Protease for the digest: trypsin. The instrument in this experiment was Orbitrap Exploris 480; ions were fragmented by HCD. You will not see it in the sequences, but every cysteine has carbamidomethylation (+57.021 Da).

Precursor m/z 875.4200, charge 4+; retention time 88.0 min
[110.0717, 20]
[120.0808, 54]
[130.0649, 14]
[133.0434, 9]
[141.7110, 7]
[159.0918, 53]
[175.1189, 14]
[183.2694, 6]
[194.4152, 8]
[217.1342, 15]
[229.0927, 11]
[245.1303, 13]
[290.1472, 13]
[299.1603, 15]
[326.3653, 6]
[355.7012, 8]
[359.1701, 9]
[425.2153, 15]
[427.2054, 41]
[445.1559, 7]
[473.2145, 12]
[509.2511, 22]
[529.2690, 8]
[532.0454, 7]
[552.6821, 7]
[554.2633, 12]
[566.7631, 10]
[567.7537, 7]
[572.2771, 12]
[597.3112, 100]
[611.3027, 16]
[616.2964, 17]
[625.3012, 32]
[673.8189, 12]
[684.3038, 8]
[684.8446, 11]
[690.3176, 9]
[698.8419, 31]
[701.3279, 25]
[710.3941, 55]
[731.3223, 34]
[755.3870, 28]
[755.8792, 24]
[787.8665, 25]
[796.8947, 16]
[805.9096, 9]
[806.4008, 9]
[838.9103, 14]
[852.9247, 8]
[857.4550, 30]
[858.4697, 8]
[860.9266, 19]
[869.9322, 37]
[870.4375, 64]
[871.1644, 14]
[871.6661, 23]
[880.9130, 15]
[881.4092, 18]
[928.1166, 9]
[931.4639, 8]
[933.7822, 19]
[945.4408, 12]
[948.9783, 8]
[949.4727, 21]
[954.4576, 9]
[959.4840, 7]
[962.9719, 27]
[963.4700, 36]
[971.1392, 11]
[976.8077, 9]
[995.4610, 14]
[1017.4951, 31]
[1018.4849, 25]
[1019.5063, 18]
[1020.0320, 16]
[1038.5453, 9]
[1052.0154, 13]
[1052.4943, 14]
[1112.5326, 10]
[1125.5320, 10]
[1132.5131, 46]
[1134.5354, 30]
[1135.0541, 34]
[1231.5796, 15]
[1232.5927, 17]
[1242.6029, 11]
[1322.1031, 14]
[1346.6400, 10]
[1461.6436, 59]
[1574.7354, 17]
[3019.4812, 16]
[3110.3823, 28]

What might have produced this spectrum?
FPNNVEPVTNHFITQWLN[Deamidated]DVDCFLGLHDR 95%

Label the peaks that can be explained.
imm H at 110.07 | imm F at 120.08 | imm C(cam) at 133.04 | imm W at 159.09 | y1 at 175.12 | a2 at 217.13 | internal NN at 229.09 | b2 at 245.13 | y2 at 290.15 | y5²⁺ at 299.16 | y6²⁺ at 355.70 | b3 at 359.17 | internal PNNV at 425.22 | y3 at 427.21 | internal N[Deamidated]DVD at 445.16 | b4 at 473.21 | y8²⁺ at 509.25 | b5-H2O at 554.26 | y9²⁺ at 566.76 | b5 at 572.28 | y5 at 597.31 | y10²⁺ at 616.30 | b11²⁺ at 625.30 | y11²⁺ at 673.82 | b6-NH3 at 684.30 | b12-NH3²⁺ at 690.32 | b12²⁺ at 698.84 | b6 at 701.33 | y6 at 710.39 | y12²⁺ at 731.32 | b13²⁺ at 755.39 | y13²⁺ at 787.87 | b14-H2O²⁺ at 796.89 | b14²⁺ at 805.91 | y7 at 857.46 | b15-H2O²⁺ at 860.93 | b15²⁺ at 869.93 | b15²⁺ 13C at 870.44 | parent-NH3⁴⁺ at 871.16 | y14²⁺ at 880.91 | y14²⁺ 13C at 881.41 | b16-NH3²⁺ at 954.46 | b16²⁺ at 962.97 | b16²⁺ 13C at 963.47 | y16²⁺ at 995.46 | y8 at 1017.50 | b17²⁺ at 1019.51 | y17²⁺ at 1052.02 | b10 at 1112.53 | y18²⁺ at 1125.53 | y9 at 1132.51 | b19²⁺ at 1134.54 | y10 at 1231.58 | b11-NH3 at 1232.59 | y11 at 1346.64 | y12 at 1461.64 | y13 at 1574.74

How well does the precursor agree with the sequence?
The theoretical m/z is 875.4188, which gives an error of +1.3 ppm.

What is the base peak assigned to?
Assignment for m/z 597.3112: y5, i.e. the last 5 residues (GLHDR), charge 1+.